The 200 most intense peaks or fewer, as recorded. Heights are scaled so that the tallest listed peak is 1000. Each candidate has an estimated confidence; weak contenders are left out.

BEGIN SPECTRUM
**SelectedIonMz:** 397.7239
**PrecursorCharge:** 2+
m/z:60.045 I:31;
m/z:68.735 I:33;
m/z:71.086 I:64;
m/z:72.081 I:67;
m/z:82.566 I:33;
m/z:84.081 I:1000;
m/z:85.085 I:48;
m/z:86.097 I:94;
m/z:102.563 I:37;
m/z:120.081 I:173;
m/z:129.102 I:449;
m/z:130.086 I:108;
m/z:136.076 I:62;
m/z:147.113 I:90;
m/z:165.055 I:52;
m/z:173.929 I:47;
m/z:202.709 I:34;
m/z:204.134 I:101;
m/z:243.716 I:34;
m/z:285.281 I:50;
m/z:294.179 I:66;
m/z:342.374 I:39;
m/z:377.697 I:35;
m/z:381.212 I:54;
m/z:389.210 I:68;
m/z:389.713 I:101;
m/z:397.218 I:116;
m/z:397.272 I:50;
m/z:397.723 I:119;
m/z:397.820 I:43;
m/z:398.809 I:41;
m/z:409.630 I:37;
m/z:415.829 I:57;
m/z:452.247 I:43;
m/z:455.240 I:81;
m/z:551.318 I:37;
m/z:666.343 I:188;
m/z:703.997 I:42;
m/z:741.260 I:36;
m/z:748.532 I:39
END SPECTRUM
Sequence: KDVASFK, 99%
Formula: C36H59N9O11
Explained intensity: 65%
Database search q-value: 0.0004
Protein: Large ribosomal subunit protein uL5 (rplE, A5FMY8)
Position in protein: 75-81
Species: Flavobacterium johnsoniae
Measured neutral mass: 793.433 Da
Stretches of unproven order: none
Explained peaks:
147.113: y1
294.179: y2
381.212: y3
452.247: y4
551.318: y5
666.343: y6
129.102: y1-H2O
130.086: y1-NH3
389.210: p-NH3++
397.723: p++
60.045: imm(S)
72.081: imm(V)
84.081: imm(K-NH3)
120.081: imm(F)
85.085: imm(K-NH3) iso1

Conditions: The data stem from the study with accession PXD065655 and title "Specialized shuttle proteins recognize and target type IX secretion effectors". This sample is of Flavobacterium johnsoniae origin. Sample details: strain: CJ1827 (streptomycin-resistant derivative of ATCC 17061); material: cell lysate; medium: Casitone Yeast Extract (CYE); extract: anti-GFP co-immunoprecipitation after DSSO cross-linking. The protease here was trypsin. Measured on Q Exactive Plus. These are deconvoluted peaks, so an ion of higher charge, the precursor included, can appear at its 1+ m/z.